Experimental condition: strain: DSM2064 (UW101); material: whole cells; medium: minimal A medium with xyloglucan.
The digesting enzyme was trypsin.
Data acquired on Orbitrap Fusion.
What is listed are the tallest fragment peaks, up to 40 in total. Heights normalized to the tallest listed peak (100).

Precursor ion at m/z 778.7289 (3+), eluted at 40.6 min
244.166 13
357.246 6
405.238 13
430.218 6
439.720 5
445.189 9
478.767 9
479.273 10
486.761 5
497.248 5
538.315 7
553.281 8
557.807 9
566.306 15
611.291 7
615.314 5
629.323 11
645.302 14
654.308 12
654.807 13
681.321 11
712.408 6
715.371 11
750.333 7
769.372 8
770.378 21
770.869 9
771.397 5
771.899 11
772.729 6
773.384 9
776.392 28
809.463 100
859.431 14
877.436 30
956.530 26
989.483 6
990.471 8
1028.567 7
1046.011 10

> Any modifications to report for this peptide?
The answer is no.

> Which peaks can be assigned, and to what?
y2: 244.166
y3: 357.246
y6: 712.408
y7: 809.463
y7++: 405.238
y8: 956.530
y8++: 478.767
y10++: 557.807
y11++: 615.314
b6: 629.323
b7: 776.392
b8: 877.436
b10++: 553.281
b12++: 654.308
b18++: 989.483
b19++: 1046.011
y14-NH3++: 771.397
b8-H2O: 859.431
b8-H2O++: 430.218
b9-H2O++: 486.761
b12-H2O++: 645.302
b13-NH3++: 681.321
prec-H2O+++: 772.729
TIDD internal: 445.189
PAHFL internal: 566.306
y8++ isotope: 479.273
b12++ isotope: 654.807

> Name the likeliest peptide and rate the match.
KGENSLFTIDDSAFPAHFLPK
Certainty: near certain

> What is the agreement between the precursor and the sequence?
The theoretical m/z is 778.7303, which gives an error of -1.9 ppm.